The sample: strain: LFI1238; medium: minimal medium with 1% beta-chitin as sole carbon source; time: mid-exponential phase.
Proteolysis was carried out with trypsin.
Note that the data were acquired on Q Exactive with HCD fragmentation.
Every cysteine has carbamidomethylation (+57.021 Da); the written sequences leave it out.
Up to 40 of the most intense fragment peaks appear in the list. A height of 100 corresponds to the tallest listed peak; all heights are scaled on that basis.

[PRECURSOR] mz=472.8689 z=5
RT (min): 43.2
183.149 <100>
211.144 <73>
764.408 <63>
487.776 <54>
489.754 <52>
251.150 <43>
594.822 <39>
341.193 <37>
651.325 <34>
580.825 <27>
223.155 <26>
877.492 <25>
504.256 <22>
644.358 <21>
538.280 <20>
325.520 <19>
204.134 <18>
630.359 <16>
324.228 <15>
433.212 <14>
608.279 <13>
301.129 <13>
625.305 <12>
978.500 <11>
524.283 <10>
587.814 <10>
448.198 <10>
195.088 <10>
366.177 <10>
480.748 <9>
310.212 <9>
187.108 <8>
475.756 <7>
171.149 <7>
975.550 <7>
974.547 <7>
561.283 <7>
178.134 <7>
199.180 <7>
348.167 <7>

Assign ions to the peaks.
{"int LP-CO": 183.15, "y2-NH3": 187.11, "int HG": 195.09, "y2": 204.13, "int LP": 211.14, "a2": 223.16, "b2": 251.15, "int YH": 301.13, "int PLV": 310.21, "int LPL": 324.23, "y8^3+": 325.52, "y3": 341.19, "b3-H2O": 348.17, "b3": 366.18, "b8^2+": 433.21, "int FYH": 448.20, "b9-H2O^2+": 480.75, "y8^2+": 487.78, "b9^2+": 489.75, "y4": 504.26, "b10^2+": 538.28, "int LFYH": 561.28, "b11^2+": 594.82, "b6": 608.28, "b12^2+": 644.36, "y5": 651.33, "y6": 764.41, "y7": 877.49, "y8": 974.55, "y8 isotope": 975.55, "b9": 978.50}

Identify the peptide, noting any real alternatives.
HLDAGNKELPLVVPLLFYHGK
Confidence in the match: near certain, 99%